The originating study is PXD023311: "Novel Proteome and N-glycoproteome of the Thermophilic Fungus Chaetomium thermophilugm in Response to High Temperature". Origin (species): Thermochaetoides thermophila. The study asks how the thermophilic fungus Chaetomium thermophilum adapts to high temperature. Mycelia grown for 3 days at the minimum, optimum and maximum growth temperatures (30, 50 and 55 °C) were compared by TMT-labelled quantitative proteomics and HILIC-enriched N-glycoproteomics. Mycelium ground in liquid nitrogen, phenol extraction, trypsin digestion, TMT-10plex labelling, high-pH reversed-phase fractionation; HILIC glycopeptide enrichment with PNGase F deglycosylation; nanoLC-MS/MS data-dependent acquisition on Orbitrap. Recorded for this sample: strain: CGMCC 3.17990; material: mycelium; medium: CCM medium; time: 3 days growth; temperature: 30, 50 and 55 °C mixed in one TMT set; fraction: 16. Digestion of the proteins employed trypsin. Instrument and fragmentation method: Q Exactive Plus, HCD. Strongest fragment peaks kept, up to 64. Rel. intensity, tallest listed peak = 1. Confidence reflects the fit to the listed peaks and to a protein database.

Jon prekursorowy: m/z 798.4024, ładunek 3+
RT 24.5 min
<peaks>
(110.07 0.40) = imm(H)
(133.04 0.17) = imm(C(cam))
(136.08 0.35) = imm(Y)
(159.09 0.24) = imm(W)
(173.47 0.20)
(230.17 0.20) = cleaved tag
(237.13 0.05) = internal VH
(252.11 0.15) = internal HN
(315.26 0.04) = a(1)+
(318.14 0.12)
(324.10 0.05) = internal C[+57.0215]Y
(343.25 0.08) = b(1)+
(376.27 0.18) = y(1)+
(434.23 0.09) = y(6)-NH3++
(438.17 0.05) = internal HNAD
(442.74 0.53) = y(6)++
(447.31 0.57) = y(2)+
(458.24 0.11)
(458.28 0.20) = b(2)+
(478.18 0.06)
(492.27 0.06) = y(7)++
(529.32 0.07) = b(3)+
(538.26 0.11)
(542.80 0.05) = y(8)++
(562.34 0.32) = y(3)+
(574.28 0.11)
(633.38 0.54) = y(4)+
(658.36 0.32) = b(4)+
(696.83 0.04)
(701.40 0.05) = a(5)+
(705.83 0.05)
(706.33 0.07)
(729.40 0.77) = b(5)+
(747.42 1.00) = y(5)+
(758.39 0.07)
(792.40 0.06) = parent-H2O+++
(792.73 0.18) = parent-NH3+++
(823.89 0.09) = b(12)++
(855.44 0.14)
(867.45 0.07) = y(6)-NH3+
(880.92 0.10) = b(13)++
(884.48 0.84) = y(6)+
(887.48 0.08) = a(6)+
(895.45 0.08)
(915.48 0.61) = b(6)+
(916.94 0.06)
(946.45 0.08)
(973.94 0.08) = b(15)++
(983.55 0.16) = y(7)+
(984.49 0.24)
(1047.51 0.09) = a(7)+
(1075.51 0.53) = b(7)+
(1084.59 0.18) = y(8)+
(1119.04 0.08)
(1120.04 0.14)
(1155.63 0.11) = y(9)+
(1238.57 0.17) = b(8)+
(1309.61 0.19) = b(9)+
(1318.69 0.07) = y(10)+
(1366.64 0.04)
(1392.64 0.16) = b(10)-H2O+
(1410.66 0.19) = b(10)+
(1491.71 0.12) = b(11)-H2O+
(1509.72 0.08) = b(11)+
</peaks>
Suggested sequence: [+229.1629]-LDAEAWC[+57.0215]YATVHNADAK[+229.1629] 99%
PTMs: a TMT 6/10/11-plex tag on the N-terminus, carbamidomethylation on C7 and a TMT 6/10/11-plex tag on K17; Formula: C100[13C]8H163N25[15N]2O32S; Mass error: -1.4 ppm; Matched intensity: 86%; Bond coverage: 16 of 16; Protein match: Band 7 domain-containing protein (CTHT_0019930, G0S372); Position in protein: 431-447; Order not shown by the fragments: none